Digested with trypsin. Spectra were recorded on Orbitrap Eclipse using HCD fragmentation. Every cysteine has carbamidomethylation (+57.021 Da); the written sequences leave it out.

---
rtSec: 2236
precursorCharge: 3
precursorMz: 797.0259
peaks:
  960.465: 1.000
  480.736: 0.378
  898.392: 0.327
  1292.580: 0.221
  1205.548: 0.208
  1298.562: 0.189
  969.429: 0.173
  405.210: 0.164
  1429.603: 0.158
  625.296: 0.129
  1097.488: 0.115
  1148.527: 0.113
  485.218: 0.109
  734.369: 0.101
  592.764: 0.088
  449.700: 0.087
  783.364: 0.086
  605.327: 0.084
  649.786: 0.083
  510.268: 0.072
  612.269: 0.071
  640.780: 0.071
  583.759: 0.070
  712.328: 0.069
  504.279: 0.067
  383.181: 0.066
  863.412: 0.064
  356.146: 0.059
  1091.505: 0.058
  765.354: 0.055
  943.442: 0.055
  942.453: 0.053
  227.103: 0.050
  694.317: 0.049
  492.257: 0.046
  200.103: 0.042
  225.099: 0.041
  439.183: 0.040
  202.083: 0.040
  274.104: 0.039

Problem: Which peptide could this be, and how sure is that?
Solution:
1. HSVSVDSADAQSGGMPEETVGNSK, probability 0.99

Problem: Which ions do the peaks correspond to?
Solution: 405.210 = y4 | 504.279 = y5 | 605.327 = y6 | 734.369 = y7 | 863.412 = y8 | 960.465 = y9 | 480.736 = y9²⁺ | 1091.505 = y10 | 1148.527 = y11 | 1205.548 = y12 | 1292.580 = y13 | 225.099 = b2 | 510.268 = b5 | 625.296 = b6 | 712.328 = b7 | 783.364 = b8 | 898.392 = b9 | 449.700 = b9²⁺ | 969.429 = b10 | 485.218 = b10²⁺ | 1097.488 = b11 | 592.764 = b12²⁺ | 1298.562 = b14 | 649.786 = b14²⁺ | 1429.603 = b15 | 942.453 = y9-H2O | 943.442 = y9-NH3 | 492.257 = b5-H2O | 694.317 = b7-H2O | 765.354 = b8-H2O | 383.181 = b8-H2O²⁺ | 583.759 = b12-H2O²⁺ | 612.269 = b13-H2O²⁺ | 640.780 = b14-H2O²⁺ | 200.103 = internal AQ | 202.083 = internal NS | 227.103 = internal PE | 274.104 = internal DSA | 356.146 = internal PEE

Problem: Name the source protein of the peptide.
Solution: ATP-dependent RNA helicase (Ddx18, A0A9J7JSD0), residues 56 to 79 (not unique: other genes encoding it, 1).

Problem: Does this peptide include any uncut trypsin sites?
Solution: No, none.

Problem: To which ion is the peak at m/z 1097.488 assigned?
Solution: m/z 1097.488 is b11: the first 11 residues (HSVSVDSADAQ), charge 1+.

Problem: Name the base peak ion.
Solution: m/z 960.465 is y9: the last 9 residues (PEETVGNSK), charge 1+.